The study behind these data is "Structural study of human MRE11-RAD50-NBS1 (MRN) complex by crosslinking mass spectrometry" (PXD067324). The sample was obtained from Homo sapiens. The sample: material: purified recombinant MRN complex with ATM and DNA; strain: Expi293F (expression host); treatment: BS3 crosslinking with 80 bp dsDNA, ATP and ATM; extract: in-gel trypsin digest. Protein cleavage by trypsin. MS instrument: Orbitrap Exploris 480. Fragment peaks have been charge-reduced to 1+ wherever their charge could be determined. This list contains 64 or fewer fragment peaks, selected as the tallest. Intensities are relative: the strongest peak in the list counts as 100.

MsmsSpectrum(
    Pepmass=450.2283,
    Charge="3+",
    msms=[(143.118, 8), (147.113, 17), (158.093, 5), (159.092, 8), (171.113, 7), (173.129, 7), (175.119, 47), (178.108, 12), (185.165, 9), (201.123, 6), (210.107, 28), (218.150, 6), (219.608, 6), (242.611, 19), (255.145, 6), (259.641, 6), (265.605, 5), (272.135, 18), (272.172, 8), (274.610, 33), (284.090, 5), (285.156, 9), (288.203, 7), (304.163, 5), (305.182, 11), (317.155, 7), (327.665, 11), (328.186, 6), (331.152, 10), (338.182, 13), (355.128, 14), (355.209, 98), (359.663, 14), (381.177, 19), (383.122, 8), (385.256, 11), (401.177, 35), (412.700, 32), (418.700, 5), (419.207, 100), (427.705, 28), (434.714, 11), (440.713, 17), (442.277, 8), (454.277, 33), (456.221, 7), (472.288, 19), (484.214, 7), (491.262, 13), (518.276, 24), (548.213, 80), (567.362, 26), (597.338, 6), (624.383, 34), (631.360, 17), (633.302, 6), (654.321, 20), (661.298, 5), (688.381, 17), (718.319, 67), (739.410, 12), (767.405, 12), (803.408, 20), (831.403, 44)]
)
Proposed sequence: RDEM(+15.99)LGLVPM(+15.99)R
Confidence in the match: almost certain
Error: -0.6 ppm
Intensity explained: 69%
Cleavages seen: 8 of 10
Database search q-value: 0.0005
Taxon: Homo sapiens
Observed mass: 1347.663 Da
Residues the ladder does not order: R1-D2, P9-M10
Ions assigned:
143.118,internal LG-CO
158.093,y1-NH3
171.113,internal LG
175.119,y1
178.108,y3-CH4SO 2+
210.107,y3 2+
259.641,y4 2+
265.605,b4-H2O 2+
272.135,b2
274.610,b4 2+
331.152,b5 2+
355.209,y3-CH4SO
359.663,b6 2+
401.177,b3
419.207,y3
454.277,y4-CH4SO
484.214,b4-CH4SO
518.276,y4
548.213,b4
567.362,y5-CH4SO
624.383,y6-CH4SO
631.360,y5
633.302,a5
654.321,b6-CH4SO
661.298,b5
688.381,y6
718.319,b6
767.405,b7-CH4SO
803.408,a7
831.403,b7